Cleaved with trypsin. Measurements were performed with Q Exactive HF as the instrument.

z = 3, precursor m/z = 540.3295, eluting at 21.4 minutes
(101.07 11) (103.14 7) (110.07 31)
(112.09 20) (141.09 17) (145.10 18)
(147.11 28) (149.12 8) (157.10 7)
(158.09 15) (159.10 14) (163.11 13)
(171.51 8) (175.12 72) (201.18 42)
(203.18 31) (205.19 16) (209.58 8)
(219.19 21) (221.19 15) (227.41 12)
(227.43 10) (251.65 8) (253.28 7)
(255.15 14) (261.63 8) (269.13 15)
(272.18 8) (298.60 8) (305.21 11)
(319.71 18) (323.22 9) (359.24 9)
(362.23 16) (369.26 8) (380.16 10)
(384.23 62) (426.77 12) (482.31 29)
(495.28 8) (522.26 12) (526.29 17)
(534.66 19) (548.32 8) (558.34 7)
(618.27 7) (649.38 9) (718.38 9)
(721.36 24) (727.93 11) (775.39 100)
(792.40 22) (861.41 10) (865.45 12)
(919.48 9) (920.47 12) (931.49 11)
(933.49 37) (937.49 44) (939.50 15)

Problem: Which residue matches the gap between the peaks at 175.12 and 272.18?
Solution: The difference is 97.06, which corresponds to proline (P), residue mass 97.05.

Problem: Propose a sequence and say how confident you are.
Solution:
* [+304.2054]-K[+304.2054]DERPIPR (high)

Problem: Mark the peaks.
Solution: 175.12 -> y1 | 384.23 -> y6²⁺ | 482.31 -> y4 | 112.09 -> imm. R-NH3 | 534.66 -> prec-NH3³⁺ | 319.71 -> y5²⁺ | 158.09 -> y1-NH3 | 255.15 -> y2-NH3 | 865.45 -> y7-NH3 | 426.77 -> b2²⁺ | 305.21 -> cleaved tag | 369.26 -> b1²⁺ | 272.18 -> y2

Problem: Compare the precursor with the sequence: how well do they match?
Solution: The m/z calculates to 540.3331, so the error is -6.7 ppm.

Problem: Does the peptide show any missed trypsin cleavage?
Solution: 1; cleavage was missed after K1.

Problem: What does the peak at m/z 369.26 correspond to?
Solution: Identity of m/z 369.26: b1²⁺ - the first residue (K), charge 2+.